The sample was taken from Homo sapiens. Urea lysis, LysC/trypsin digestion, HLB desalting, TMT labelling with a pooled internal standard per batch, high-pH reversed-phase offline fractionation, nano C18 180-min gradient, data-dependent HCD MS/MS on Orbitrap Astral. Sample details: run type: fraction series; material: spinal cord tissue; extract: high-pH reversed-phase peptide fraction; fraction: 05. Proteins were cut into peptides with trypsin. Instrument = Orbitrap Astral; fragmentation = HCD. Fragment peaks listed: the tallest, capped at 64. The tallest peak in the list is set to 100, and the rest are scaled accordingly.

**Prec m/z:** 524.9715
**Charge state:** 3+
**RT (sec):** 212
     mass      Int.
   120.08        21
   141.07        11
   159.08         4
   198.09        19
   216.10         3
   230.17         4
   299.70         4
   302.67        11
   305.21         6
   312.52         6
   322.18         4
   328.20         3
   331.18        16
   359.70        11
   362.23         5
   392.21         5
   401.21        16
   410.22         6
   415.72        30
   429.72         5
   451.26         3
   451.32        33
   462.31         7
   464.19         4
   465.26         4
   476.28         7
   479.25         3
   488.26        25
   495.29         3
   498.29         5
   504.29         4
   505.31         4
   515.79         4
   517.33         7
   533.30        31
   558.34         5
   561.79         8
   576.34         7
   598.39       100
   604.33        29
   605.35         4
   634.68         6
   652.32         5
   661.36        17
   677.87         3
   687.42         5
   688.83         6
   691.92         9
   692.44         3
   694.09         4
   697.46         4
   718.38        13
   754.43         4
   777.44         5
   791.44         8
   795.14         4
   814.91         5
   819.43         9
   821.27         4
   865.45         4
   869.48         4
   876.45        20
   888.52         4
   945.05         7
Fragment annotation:
120.08  imm(F)
141.07  internal GT-H2O
159.08  internal GT
198.09  internal GGT-H2O
216.10  internal GGT
299.70  y2++
305.21  whole tag
362.23  b1
451.32  y1
476.28  b3
505.31  a4
533.30  b4
576.34  a5
598.39  y2
604.33  b5
661.36  b6
697.46  y3
718.38  b7
791.44  a8
819.43  b8
876.45  b9
Match: [+304.2071]-GGGGAGGTGVFK[+304.2071] [secure, 99%]
Modified residues: a TMTpro tag on the N-terminus and a TMTpro tag on K12; Intensity explained: 56%; Backbone bonds with an ion: 10 of 11; Source protein: Dedicator of cytokinesis protein 10 (DOCK10, Q96BY6); Residues: 173-184; Protein's organism: Homo sapiens; Precursor neutral mass: 1571.893 Da; Residues whose order the peaks leave open: none